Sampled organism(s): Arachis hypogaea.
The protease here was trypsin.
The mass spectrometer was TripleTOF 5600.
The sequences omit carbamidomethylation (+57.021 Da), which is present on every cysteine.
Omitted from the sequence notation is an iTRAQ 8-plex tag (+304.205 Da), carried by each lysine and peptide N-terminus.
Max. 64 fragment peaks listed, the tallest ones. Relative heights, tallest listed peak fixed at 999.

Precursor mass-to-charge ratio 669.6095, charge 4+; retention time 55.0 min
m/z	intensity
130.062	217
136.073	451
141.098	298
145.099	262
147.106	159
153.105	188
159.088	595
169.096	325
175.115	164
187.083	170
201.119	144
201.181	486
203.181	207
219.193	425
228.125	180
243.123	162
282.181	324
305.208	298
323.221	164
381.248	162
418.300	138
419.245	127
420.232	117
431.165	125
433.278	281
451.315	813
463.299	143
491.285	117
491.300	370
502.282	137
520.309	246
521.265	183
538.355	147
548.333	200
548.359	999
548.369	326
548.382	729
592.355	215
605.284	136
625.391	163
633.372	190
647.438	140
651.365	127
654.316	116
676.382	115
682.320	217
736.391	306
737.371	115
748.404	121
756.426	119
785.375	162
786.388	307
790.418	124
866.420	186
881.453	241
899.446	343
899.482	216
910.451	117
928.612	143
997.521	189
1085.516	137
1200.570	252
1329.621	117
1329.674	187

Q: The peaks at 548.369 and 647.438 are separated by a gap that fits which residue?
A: The gap amounts to 99.069; the matching residue is valine (V) at residue mass 99.068.

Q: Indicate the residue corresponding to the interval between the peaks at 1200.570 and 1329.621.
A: The match is glutamate (E): gap 129.051, residue mass 129.043.

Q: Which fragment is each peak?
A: 451.315 [y1 +K] | 548.369 [y2 +P] | 647.438 [y3 +V] | 928.612 [y6 +PAI] | 491.285 [b1 +W] | 736.391 [b4 +TGS] | 899.446 [b5 +Y] | 1085.516 [b6 +W] | 1200.570 [b7 +D] | 1329.621 [b8 +E] | 881.453 [b5-H2O] | 463.299 [a1] | 282.181 [int LPA] | 381.248 [int PAIV] | 136.073 [imm. Y]

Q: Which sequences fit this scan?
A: WTGSYWDEFASLPAIVPK
Posterior probability: 0.99